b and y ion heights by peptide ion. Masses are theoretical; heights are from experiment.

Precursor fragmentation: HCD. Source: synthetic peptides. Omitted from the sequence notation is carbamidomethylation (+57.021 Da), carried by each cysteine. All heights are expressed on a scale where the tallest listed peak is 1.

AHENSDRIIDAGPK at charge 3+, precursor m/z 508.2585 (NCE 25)
209.103=0.36 (b2)
372.224=0.43 (y4)
435.264=0.07 (y8(2+))
576.276=0.43 (b10(2+))
593.315=0.14 (y11(2+))
640.305=0.07 (b12(2+))
657.836=1.00 (y12(2+))

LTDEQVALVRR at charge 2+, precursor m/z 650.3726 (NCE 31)
175.119=0.34 (y1)
215.139=0.08 (b2)
330.166=0.06 (b3)
331.220=0.03 (y2)
357.243=0.01 (y6(2+))
421.272=0.23 (y7(2+))
430.288=0.04 (y3)
459.209=0.05 (b4)
485.793=1.00 (y8(2+))
543.307=0.16 (y9(2+))
543.373=0.02 (y4)
587.267=0.05 (b5)
593.831=0.16 (y10(2+))
614.410=0.13 (y5)
686.336=0.02 (b6)
713.478=0.07 (y6)
757.373=0.01 (b7)
841.537=0.05 (y7)
870.457=0.01 (b8)
970.579=0.01 (y8)
1085.606=0.03 (y9)
1125.626=0.18 (b10)

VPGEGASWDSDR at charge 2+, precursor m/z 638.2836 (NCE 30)
175.119=0.06 (y1)
197.128=0.04 (b2)
254.150=0.01 (b3)
377.178=0.07 (y3)
383.193=0.03 (b4)
492.205=0.04 (y4)
588.749=1.00 (y11(2+))
678.284=0.05 (y5)
765.316=0.12 (y6)
836.353=0.04 (y7)
893.375=0.19 (y8)
899.389=0.01 (b9)
1022.417=0.06 (y9)
1079.439=0.26 (y10)
1176.492=0.06 (y11)

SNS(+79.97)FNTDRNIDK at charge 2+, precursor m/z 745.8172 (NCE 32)
147.113=0.75 (y1)
202.082=0.46 (b2)
262.140=1.00 (y2)
369.081=0.13 (b3)
375.224=0.15 (y3)
431.225=0.05 (y7(2+))
488.246=0.06 (y8(2+))
489.267=0.12 (y4)
558.709=0.03 (b9(2+))
561.781=0.43 (y9(2+))
645.368=0.44 (y5)
760.395=0.23 (y6)
861.442=0.48 (y7)
975.485=0.78 (y8)
1116.411=0.08 (b9)
1122.554=0.55 (y9)
1229.495=0.21 (b10)
1344.522=0.10 (b11)

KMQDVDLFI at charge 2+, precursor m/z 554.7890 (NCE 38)
132.102=0.90 (y1)
260.143=0.07 (b2)
279.170=0.63 (y2)
359.165=0.01 (b6(2+))
388.201=0.18 (b3)
503.228=0.32 (b4)
602.297=0.28 (b5)
717.324=1.00 (b6)
830.408=0.47 (b7)
977.476=0.05 (b8)

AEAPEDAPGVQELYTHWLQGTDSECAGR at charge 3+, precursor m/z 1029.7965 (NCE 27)
175.119=0.01 (y1)
201.087=0.27 (b2)
272.124=0.12 (b3)
463.208=0.01 (y4)
498.219=0.01 (b5)
613.246=0.05 (b6)
679.283=0.07 (y6)
684.284=0.16 (b7)
690.304=0.01 (y12(2+))
758.833=0.04 (y13(2+))
809.357=0.04 (y14(2+))
890.889=0.05 (y15(2+))
937.426=0.01 (b10)
947.431=0.04 (y16(2+))
947.934=0.04 (b17(2+))
952.379=0.11 (y9)
1011.952=0.04 (y17(2+))
1075.982=0.08 (y18(2+))
1080.438=0.08 (y10)
1125.516=0.01 (y19(2+))
1154.027=0.07 (y20(2+))
1193.521=0.11 (y11)
1194.527=0.09 (b12)
1202.553=1.00 (y21(2+))
1238.072=0.19 (y22(2+))
1295.585=0.15 (y23(2+))
1360.106=0.06 (y24(2+))
1379.601=0.06 (y12)
1408.633=0.26 (y25(2+))
1444.151=0.04 (y26(2+))
1516.660=0.02 (y13)
1617.707=0.01 (y14)
1780.771=0.01 (y15)

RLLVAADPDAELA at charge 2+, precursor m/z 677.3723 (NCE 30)
203.139=0.35 (y2)
270.192=0.01 (b2)
332.182=0.01 (y3)
370.227=0.03 (b7(2+))
383.277=0.04 (b3)
418.753=0.03 (b8(2+))
476.267=0.21 (b9(2+))
482.345=0.14 (b4)
511.785=0.23 (b10(2+))
553.382=0.08 (b5)
576.306=0.07 (b11(2+))
615.298=0.05 (y6)
624.419=0.21 (b6)
739.446=0.96 (b7)
836.499=0.02 (b8)
951.526=0.37 (b9)
1022.563=0.31 (b10)
1151.605=1.00 (b11)

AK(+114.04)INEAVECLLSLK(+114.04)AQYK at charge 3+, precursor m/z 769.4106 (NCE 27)
147.113=0.11 (y1)
310.176=0.15 (y2)
314.182=0.19 (b2)
371.198=0.04 (b6(2+))
376.208=0.02 (y5(2+))
420.732=0.04 (b7(2+))
427.266=0.17 (b3)
432.751=0.05 (y6(2+))
438.235=0.10 (y3)
476.267=0.12 (y7(2+))
485.254=0.09 (b8(2+))
509.272=0.32 (y4)
532.809=0.11 (y8(2+))
565.269=0.16 (b9(2+))
589.351=0.05 (y9(2+))
621.811=0.12 (b10(2+))
669.366=0.10 (y10(2+))
670.352=0.12 (b5)
678.353=0.05 (b11(2+))
721.869=0.05 (b12(2+))
733.887=0.09 (y11(2+))
741.389=0.22 (b6)
751.410=0.51 (y5)
783.421=0.04 (y12(2+))
818.940=0.09 (y13(2+))
840.457=0.25 (b7)
864.494=0.30 (y6)
883.461=0.07 (y14(2+))
899.480=0.07 (b14(2+))
940.483=0.25 (y15(2+))
951.526=1.00 (y7)
969.500=0.18 (b8)
997.025=0.36 (y16(2+))
999.028=0.03 (b16(2+))
1064.610=0.52 (y8)
1080.560=0.04 (b17(2+))
1129.531=0.19 (b9)
1177.694=0.13 (y9)
1242.615=0.18 (b10)
1337.725=0.12 (y10)
1355.699=0.09 (b11)
1466.767=0.10 (y11)